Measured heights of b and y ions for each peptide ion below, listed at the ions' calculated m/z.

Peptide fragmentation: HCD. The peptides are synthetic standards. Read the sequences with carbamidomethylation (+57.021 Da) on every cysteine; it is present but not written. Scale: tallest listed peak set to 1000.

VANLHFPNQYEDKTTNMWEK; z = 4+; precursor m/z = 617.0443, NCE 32
147.113; 401 = y1
171.113; 622 = b2
268.153; 17 = b5++
276.155; 324 = y2
341.687; 62 = b6++
447.235; 86 = b8++
462.235; 364 = y3
482.219; 18 = y11+++
511.264; 96 = b9++
519.258; 184 = y8++
535.299; 215 = b5
576.771; 241 = y9++
593.275; 168 = y4
595.270; 107 = y14+++
641.293; 218 = y10++
682.367; 331 = b6
689.979; 396 = y16+++
707.318; 197 = y5
714.831; 26 = b12++
722.824; 451 = y11++
727.674; 101 = y17+++
765.688; 342 = y18+++
786.854; 98 = y12++
789.367; 799 = y19+++
808.366; 333 = y6
843.875; 112 = y13++
892.401; 1000 = y14++
909.413; 576 = y7
936.947; 25 = b16++
965.936; 578 = y15++
1021.521; 81 = b9
1034.465; 193 = y16++
1037.508; 159 = y8
1152.535; 187 = y9
1281.578; 143 = y10
1444.641; 25 = y11

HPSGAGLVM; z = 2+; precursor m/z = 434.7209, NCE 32
150.058; 886 = y1
235.119; 558 = b2
249.127; 153 = y2
322.151; 25 = b3
450.210; 41 = b5
507.231; 425 = b6
620.315; 1000 = b7
719.383; 185 = b8

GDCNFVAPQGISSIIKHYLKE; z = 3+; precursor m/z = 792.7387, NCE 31
148.060; 44 = y1
173.056; 67 = b2
276.155; 261 = y2
333.086; 165 = b3
389.239; 83 = y3
447.129; 50 = b4
552.303; 114 = y4
594.198; 188 = b5
689.362; 162 = y5
693.266; 46 = b6
694.401; 54 = y12++
758.430; 71 = y13++
806.956; 1000 = y14++
817.457; 95 = y6
842.475; 548 = y15++
892.009; 294 = y16++
930.541; 111 = y7
965.543; 118 = y17++
1022.565; 55 = y18++
1130.657; 80 = y9
1217.689; 228 = y10
1387.794; 129 = y12
1612.906; 76 = y14

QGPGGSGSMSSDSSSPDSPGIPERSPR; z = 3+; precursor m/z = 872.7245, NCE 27
175.119; 19 = y1
186.087; 136 = b2
258.156; 83 = y4++
272.172; 31 = y2
283.140; 49 = b3
340.162; 50 = b4
359.204; 16 = y3
371.204; 490 = y6++
397.183; 27 = b5
456.257; 48 = y8++
484.215; 34 = b6
504.783; 323 = y9++
515.305; 30 = y4
548.299; 1000 = y10++
605.812; 31 = y11++
628.269; 20 = b8
654.339; 371 = y12++
697.855; 185 = y13++
741.371; 146 = y14++
784.887; 638 = y15++
842.400; 212 = y16++
885.916; 465 = y17++
929.432; 907 = y18++
994.953; 615 = y19++
1038.469; 387 = y20++
1066.979; 915 = y21++
1095.591; 135 = y10
1110.495; 526 = y22++
1139.006; 375 = y23++
1167.517; 252 = y24++
1216.043; 330 = y25++
1244.554; 88 = y26++
1521.576; 35 = b17

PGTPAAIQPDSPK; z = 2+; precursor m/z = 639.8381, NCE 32
147.113; 28 = y1
155.081; 493 = b2
244.166; 173 = y2
256.129; 566 = b3
331.198; 177 = y3
392.714; 4 = y7++
424.219; 32 = b5
446.225; 19 = y4
495.256; 58 = b6
512.277; 634 = y10++
543.277; 641 = y5
562.801; 98 = y11++
608.340; 27 = b7
671.336; 200 = y6
736.399; 37 = b8
784.420; 250 = y7
855.457; 427 = y8
926.494; 292 = y9
948.479; 13 = b10
1023.547; 1000 = y10
1035.510; 9 = b11
1124.595; 51 = y11
1181.616; 135 = y12

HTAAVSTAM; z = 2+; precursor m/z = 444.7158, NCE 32
150.058; 1000 = y1
221.095; 217 = y2
239.114; 287 = b2
310.151; 75 = b3
381.188; 614 = b4
480.257; 377 = b5
567.289; 51 = b6
650.318; 288 = y7
668.336; 93 = b7
739.373; 43 = b8